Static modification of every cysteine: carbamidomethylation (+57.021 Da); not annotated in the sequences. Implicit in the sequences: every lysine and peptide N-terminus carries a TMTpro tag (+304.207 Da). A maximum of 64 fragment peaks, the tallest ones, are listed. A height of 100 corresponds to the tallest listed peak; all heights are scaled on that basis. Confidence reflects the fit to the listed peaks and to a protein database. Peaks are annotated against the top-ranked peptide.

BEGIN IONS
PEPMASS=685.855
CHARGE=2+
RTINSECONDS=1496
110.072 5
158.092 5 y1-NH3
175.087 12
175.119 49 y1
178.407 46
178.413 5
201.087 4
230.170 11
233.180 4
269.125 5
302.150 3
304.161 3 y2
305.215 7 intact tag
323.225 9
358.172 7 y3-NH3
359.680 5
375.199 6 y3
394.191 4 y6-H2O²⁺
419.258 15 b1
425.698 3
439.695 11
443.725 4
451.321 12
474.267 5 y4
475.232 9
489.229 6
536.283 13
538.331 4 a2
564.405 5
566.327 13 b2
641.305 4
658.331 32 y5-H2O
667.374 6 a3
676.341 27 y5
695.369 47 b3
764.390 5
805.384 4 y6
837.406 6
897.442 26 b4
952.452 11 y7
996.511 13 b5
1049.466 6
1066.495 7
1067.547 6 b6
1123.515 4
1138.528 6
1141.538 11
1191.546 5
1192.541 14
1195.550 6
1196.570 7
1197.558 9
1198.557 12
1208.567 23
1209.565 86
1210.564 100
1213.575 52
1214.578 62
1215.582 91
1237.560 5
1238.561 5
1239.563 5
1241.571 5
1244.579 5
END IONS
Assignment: NFEW(ox)VAER (90%)
Molecular formula: C56[13C]7H92N14[15N]2O18
Explained intensity: 29%
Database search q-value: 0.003
Protein's organism: Homo sapiens
Order taken from the database: none

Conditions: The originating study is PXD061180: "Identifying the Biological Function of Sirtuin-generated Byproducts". The origin of the sample is Homo sapiens. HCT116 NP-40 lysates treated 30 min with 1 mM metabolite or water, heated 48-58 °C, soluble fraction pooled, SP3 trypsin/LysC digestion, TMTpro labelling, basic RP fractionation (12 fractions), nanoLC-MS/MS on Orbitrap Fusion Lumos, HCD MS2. Conditions of this sample: strain: HCT116; material: cell lysate; extract: soluble fraction after 48-58 °C heat gradient; multiplexed treatments: water control, O-acetyl-ADP-ribose, ADP-ribose, nicotinamide, NAD, AMP (1 mM each). The proteins had been digested by trypsin. Fragmentation by HCD; spectra measured on Orbitrap Fusion Lumos.